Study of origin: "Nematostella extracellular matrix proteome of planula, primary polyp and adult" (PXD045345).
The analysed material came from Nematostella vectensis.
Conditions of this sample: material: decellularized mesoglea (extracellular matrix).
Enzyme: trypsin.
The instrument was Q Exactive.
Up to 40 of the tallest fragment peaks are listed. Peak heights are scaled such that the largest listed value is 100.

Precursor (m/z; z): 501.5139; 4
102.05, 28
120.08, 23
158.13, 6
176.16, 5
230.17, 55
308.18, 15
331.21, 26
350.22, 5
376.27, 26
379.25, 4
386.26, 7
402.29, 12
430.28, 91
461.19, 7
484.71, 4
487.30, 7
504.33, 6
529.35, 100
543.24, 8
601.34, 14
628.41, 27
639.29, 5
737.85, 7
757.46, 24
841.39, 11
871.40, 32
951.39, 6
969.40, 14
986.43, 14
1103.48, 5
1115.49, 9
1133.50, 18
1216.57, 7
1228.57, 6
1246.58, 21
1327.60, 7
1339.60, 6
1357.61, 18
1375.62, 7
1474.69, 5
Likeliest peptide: [TMT6plex]-TVVVELFDAGSNQK[TMT6plex] and a calcium ion in place of two protons (+37.947 Da), position not fixed by the fragments [probable]
From protein: Alanine--tRNA ligase (NEMVEDRAFT_v1g189992, A7SHU9); Position in protein: 852-865; Organism: Nematostella vectensis
Identified fragments: 102.05 imm(E), 120.08 imm(F), 230.17 intact tag, 331.21 b1, 376.27 y1, 402.29 a2, 430.28 b2, 484.71 y7-H2O²⁺, 487.30 y2-NH3, 504.33 y2, 529.35 b3, 601.34 y3-NH3, 628.41 b4, 737.85 y11²⁺, 757.46 b5, 969.40 y7-NH3, 986.43 y7, 1115.49 y8-H2O, 1133.50 y8, 1228.57 y9-H2O, 1246.58 y9, 1357.61 y10-H2O, 1375.62 y10, 1474.69 y11